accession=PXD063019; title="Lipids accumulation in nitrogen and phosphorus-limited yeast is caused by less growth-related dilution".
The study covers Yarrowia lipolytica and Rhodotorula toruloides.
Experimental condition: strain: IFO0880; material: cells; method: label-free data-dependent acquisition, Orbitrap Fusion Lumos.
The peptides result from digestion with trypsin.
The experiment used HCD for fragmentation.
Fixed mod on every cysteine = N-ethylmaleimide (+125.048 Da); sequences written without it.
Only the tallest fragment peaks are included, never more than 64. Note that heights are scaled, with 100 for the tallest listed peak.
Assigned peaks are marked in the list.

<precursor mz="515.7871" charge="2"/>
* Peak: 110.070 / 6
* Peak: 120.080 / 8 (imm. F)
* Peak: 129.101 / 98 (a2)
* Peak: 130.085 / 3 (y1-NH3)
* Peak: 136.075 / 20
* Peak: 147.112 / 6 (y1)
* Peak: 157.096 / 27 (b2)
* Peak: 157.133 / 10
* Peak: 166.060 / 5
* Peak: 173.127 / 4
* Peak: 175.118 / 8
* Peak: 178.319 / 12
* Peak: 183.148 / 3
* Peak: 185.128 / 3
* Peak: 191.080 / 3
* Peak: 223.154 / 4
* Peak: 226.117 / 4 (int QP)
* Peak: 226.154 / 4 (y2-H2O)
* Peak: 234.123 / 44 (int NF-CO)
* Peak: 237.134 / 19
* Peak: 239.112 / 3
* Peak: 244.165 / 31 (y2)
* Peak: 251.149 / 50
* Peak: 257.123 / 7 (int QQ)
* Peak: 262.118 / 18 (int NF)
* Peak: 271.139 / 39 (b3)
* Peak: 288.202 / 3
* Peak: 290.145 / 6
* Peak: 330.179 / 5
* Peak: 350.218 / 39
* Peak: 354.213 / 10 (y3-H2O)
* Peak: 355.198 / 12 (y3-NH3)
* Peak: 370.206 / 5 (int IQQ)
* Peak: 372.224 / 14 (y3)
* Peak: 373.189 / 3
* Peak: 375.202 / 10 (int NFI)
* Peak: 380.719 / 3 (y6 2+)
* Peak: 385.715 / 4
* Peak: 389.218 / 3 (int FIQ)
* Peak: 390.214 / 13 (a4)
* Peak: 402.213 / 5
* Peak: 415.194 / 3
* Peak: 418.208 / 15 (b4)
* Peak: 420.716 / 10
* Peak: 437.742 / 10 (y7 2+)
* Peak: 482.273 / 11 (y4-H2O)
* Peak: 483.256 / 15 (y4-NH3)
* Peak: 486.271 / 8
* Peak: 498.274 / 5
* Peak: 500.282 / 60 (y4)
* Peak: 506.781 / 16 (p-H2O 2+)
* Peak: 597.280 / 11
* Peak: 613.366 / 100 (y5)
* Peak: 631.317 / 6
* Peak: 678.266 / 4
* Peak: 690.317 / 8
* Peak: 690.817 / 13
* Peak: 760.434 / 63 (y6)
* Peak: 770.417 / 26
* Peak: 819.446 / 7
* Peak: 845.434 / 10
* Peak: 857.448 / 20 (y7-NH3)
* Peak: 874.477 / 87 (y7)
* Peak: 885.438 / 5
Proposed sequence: GVNFIQQPK
ID confidence: very strong
Mods: none; Formula: C47H75N13O13; Calculated mass: 1029.5607 Da; Precursor error: -1.0 ppm; Intensity explained: 70%; Bonds covered: 7 of 8